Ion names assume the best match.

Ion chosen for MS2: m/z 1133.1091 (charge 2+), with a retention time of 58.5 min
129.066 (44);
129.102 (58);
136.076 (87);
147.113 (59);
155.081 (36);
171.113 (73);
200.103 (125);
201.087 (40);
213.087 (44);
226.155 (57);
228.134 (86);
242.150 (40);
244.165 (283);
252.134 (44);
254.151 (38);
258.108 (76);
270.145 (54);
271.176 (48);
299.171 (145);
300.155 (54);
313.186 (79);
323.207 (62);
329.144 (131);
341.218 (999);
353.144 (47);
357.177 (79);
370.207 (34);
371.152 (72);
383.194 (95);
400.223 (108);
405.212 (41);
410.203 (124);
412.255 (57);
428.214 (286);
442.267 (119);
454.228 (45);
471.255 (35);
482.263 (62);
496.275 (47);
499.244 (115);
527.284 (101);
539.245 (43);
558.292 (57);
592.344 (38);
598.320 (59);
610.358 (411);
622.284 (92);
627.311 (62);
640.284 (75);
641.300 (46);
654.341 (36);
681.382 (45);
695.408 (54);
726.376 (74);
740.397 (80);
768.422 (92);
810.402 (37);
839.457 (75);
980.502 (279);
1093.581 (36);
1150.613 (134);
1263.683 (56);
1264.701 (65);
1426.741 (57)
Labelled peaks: 147.113 is y1; 244.165 is y2; 341.218 is y3; 442.267 is y4; 610.358 is y6; 681.382 is y7; 768.422 is y8; 980.502 is y10; 1093.581 is y11; 1150.613 is y12; 1263.683 is y13; 1426.741 is y14; 171.113 is b2; 228.134 is b3; 299.171 is b4; 428.214 is b5; 527.284 is b6; 598.320 is b7; 726.376 is b8; 839.457 is b9; 129.102 is y1-18; 226.155 is y2-18; 323.207 is y3-18; 496.275 is y5-17; 592.344 is y6-18; 410.203 is b5-18; 271.176 is a4; 129.066 is int. AG; 200.103 is int. AQ; 201.087 is int. AE; 213.087 is int. PD; 242.150 is int. QL; 252.134 is int. PAT-18; 258.108 is int. GAE; 270.145 is int. PAT; 300.155 is int. AEV; 313.186 is int. AQL; 329.144 is int. AGAE; 357.177 is int. GAEV; 383.194 is int. GLPD; 405.212 is int. QLY; 412.255 is int. VAQL; 539.245 is int. PDSAPA; 136.076 is imm(Y)
Assignment: VAGAEVAQLYLGLPDSAPATPPK
Certainty: tentative
Other candidates: VAGAEVAQLYIGLPDSAPATPPK (tentative)
Leucine and isoleucine cannot be told apart here.
Neutral mass: 2264.204 Da

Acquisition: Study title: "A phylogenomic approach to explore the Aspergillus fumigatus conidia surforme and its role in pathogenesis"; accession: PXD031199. Sample conditions: material: conidial surface peptides (trypsin shaving); medium: potato dextrose agar. Peptides were generated by digestion with trypsin. What were the spectra measured on? Q Exactive HF.